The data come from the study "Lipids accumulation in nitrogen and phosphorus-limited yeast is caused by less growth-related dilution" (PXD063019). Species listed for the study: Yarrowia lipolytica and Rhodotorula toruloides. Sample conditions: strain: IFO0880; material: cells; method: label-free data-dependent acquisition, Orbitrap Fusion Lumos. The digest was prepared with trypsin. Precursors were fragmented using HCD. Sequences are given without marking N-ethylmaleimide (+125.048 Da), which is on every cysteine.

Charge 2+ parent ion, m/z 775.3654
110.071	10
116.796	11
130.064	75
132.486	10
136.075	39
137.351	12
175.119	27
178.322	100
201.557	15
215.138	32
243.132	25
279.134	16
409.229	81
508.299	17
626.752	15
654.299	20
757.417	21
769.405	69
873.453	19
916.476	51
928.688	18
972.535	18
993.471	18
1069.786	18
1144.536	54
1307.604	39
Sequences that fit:
* ELYCFGGFVPHR (confidence 0.99)
Theoretical neutral mass: 1548.7184 Da
Precursor error: -1.4 ppm
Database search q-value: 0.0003
Order not fixed by the main ion series: E1-L2, G6-F8, P10-H11
Annotation: 175.119 is y1, 409.229 is y3, 508.299 is y4, 769.405 is y7, 916.476 is y8, 1144.536 is y9, 1307.604 is y10, 654.299 is y10++, 243.132 is b2, 215.138 is a2, 110.071 is immonium H, 136.075 is immonium Y